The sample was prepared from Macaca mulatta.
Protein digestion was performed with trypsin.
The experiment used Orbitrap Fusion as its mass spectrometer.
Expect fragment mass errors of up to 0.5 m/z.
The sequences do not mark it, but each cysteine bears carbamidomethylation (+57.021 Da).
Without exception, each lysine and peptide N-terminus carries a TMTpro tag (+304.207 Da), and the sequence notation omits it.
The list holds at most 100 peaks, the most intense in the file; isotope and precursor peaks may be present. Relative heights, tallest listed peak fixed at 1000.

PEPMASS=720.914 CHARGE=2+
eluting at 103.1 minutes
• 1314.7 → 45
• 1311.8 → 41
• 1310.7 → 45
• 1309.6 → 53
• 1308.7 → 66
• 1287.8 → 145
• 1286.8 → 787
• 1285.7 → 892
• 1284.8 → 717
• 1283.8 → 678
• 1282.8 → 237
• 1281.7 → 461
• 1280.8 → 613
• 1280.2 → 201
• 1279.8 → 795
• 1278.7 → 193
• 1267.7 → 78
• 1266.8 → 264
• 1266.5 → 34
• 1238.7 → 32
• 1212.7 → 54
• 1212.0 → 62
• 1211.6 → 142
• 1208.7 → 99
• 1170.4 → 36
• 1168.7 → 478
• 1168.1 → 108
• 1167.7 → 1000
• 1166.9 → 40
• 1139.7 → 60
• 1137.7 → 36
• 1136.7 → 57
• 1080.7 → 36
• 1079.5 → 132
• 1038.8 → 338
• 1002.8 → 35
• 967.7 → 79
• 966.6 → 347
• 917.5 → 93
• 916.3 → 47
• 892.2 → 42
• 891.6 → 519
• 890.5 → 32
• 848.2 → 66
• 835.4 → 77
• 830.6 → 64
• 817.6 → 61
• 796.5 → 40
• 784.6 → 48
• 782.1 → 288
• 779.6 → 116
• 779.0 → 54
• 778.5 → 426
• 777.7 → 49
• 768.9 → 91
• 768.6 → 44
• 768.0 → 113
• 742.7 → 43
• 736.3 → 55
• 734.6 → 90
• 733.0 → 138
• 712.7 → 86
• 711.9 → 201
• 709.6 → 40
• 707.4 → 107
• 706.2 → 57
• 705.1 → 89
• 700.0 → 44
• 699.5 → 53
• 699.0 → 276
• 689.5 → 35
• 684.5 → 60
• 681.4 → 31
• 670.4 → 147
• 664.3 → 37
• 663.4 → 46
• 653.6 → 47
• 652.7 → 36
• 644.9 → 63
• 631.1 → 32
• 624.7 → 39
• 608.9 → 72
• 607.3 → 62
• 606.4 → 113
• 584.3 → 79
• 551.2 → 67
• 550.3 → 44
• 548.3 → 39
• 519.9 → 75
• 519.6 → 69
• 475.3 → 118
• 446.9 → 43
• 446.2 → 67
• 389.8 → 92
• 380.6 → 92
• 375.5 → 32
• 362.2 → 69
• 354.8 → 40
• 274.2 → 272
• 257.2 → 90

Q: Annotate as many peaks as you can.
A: 257.2 [y2-NH3], 274.2 [y2], 362.2 [b1], 475.3 [b2], 550.3 [y4], 606.4 [b3], 663.4 [y5], 689.5 [b4-H2O], 707.4 [b4], 711.9 [parent-H2O^2], 734.6 [y6], 778.5 [b5], 817.6 [y7-H2O], 835.4 [y7], 891.6 [b6], 966.6 [y8], 967.7 [y8 13C], 1038.8 [b7], 1079.5 [y9], 1080.7 [y9 13C], 1139.7 [a8], 1167.7 [b8], 1266.8 [b9], 1267.7 [b9 13C]

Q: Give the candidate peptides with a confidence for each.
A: {"GLMTALFEVR": "99%"}

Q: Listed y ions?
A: y2, y4, y5, y6, y7, y8 and y9.

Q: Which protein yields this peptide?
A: KIAA1549 (KIAA1549, F7HS00), residues 1072 to 1081; it is shared, with other genes numbering 1.

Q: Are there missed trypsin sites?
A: No, none.